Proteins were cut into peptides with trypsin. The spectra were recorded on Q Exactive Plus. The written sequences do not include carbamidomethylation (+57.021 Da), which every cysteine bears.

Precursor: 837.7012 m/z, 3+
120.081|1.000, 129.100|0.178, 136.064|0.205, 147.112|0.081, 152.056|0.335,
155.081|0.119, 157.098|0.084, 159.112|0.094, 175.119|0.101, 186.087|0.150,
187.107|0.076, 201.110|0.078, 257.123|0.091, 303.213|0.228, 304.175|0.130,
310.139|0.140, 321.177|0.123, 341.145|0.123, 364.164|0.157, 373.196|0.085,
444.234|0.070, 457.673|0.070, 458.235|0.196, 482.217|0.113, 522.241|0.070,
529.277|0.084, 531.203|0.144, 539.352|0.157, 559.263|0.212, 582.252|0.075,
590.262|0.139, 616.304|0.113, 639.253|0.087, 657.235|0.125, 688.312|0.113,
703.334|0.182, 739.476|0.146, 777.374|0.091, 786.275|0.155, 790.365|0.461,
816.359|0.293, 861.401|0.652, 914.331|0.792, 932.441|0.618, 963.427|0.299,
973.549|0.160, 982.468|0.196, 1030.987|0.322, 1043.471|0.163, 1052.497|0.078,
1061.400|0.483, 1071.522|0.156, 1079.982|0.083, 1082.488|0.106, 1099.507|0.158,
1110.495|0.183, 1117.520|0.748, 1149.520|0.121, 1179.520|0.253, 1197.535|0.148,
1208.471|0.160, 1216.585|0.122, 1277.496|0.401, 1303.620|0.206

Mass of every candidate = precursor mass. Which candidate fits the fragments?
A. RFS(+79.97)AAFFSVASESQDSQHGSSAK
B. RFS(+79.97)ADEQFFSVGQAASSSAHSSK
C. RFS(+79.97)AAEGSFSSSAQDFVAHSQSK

Option B.

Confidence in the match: 99%
Identified fragments: 120.08 = F immonium, 129.10 = y1-H2O, 147.11 = y1, 157.10 = int. VG, 159.11 = int. SV-CO, 186.09 = int. GQ, 187.11 = int. SV, 257.12 = int. GQA, 304.18 = b2, 321.18 = y3, 373.20 = b3-H3PO4, 444.23 = b4-H3PO4, 457.67 = b7^2, 458.24 = y4, 482.22 = b8-H3PO4^2, 522.24 = y11-NH3^2, 529.28 = y5, 531.20 = b8^2, 559.26 = y12^2, 616.30 = y6, 639.25 = b10-H2O^2, 657.24 = b5, 703.33 = y7, 786.28 = b6, 790.37 = y8, 816.36 = b7-H3PO4, 861.40 = y9, 914.33 = b7, 932.44 = y10, 963.43 = b8-H3PO4, 1043.47 = y11-NH3, 1061.40 = b8, 1099.51 = y12-H2O, 1110.50 = b9-H3PO4, 1117.52 = y12, 1197.54 = b10-H3PO4, 1208.47 = b9, 1216.59 = y13, 1277.50 = b10-H2O, 1303.62 = y14